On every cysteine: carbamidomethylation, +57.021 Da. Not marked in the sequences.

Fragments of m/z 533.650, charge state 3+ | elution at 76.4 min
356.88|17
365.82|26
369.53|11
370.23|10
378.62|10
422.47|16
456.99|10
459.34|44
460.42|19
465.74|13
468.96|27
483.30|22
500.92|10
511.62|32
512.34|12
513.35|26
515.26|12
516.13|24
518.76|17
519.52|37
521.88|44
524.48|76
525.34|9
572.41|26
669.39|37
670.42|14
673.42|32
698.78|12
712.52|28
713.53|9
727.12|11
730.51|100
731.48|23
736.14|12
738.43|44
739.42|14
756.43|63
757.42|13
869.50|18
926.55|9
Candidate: [Carbamyl]-RAVIGESIGTIVRGK - 0.80; anything else - 0.20
Interpreted peaks: y7-H2O++ at 356.88 | y7++ at 365.82 | b3 at 370.23 | y8++ at 422.47 | y9-H2O++ at 456.99 | y4 at 459.34 | y4 13C at 460.42 | y9++ at 465.74 | b4 at 483.30 | a5 at 512.34 | y5 at 572.41 | b6 at 669.39 | b6 13C at 670.42 | y6 at 673.42 | b14++ at 727.12 | y7 at 730.51 | y7 13C at 731.48 | b7-H2O at 738.43 | b7-H2O 13C at 739.42 | b7 at 756.43 | b7 13C at 757.42 | b8 at 869.50 | b9 at 926.55

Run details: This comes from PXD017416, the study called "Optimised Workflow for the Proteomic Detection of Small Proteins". Sample source (organism): Bacillus subtilis subsp. subtilis str. 168. Sample details: strain: 168 trp+; material: cells; extract: Lys-C digest; method: LTQ Orbitrap Elite, CID. Fragmentation was done with CID. MS2 resolution: low (0.5 m/z tolerance).